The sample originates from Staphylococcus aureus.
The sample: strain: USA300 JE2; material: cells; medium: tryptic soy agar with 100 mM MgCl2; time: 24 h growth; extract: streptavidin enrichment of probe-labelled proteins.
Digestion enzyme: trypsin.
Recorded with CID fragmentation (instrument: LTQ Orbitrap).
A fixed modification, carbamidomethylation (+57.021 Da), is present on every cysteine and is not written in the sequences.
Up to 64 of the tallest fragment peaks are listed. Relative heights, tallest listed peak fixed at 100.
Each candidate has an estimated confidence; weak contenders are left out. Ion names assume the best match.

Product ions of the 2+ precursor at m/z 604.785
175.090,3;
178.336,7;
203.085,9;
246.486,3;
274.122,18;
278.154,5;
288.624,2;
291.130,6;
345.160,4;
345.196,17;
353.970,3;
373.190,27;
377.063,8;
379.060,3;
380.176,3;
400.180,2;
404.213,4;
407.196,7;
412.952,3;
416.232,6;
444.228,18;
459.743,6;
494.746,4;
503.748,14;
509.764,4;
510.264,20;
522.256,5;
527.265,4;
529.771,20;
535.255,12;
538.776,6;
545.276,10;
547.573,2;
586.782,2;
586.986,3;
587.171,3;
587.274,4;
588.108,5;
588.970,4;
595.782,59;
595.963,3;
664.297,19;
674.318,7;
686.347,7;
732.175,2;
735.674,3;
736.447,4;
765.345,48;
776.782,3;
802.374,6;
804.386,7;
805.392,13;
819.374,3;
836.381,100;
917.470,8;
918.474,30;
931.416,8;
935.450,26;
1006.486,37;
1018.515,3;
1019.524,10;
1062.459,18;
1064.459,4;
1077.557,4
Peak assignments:
y(2)	278.154
y(3)	407.196
y(4)	535.255
y(5)	664.297
y(6)	765.345
y(7)	836.381
y(8)	935.450
y(9)	1006.486
y(9)^2+	503.748
b(2)	203.085
b(3)	274.122
b(4)	373.190
b(5)	444.228
b(6)	545.276
b(7)	674.318
b(8)	802.374
b(9)	931.416
b(10)	1062.459
y(9)-18^2+	494.746
b(6)-18	527.265
a(2)	175.090
a(4)	345.196
a(5)	416.232
prec-18^2+	595.782
Top candidate: AMAVATEQEMK
Certainty: almost certain, 99%
Chemical formula: C49H85N13O18S2
Calculated mass: 1207.5577 Da
Bond coverage: 9 of 10
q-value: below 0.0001
Protein's organism: Staphylococcus aureus
Observed mass: 1207.555 Da
Stretches of unproven order: A1-M2